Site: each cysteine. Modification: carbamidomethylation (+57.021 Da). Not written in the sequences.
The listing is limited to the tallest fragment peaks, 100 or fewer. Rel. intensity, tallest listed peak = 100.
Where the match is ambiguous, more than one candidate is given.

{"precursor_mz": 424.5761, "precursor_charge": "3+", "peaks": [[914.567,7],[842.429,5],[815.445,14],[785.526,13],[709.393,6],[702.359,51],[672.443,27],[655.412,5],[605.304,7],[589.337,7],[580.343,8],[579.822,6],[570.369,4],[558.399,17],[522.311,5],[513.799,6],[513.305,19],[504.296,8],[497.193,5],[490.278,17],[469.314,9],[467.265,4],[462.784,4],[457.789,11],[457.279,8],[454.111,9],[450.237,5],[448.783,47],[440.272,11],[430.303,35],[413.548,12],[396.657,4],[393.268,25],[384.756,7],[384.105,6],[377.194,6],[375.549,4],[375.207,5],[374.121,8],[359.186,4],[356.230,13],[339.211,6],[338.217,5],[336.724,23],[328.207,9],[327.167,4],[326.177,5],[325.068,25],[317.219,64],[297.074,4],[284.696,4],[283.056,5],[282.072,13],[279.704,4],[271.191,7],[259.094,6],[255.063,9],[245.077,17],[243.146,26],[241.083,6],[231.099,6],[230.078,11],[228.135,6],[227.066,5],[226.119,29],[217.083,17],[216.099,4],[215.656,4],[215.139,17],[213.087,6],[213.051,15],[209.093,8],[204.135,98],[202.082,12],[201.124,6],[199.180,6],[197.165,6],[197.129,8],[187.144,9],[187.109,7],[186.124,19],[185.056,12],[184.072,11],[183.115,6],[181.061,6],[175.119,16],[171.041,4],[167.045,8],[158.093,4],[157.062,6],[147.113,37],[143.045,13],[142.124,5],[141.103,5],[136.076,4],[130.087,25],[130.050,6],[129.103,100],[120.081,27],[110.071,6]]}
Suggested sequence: LTNKLPDLW(ox)R (0.40); another sequence or form (0.60)
Assigned peaks: y1 +R (175.12), y2 +W(ox) (377.19), y3 +L (490.28), y4 +D (605.30), y5 +P (702.36), y6 +L (815.45), y9^2 +TNK (579.82), b2 +LT (215.14), b4 +NK (457.28), b5 +L (570.37), y1-NH3 (158.09), y2-H2O (359.19), b2-H2O (197.13), a2 (187.14)

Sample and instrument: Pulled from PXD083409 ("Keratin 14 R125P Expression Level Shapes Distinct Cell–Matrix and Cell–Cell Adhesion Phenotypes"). The biological material was derived from Homo sapiens. Sample conditions: material: integrin adhesion complexes from keratinocytes; time: 72 h culture; extract: DTBP-crosslinked integrin adhesion complex isolation, in-gel trypsin digestion. enzyme=trypsin. Acquisition was done on Q Exactive HF.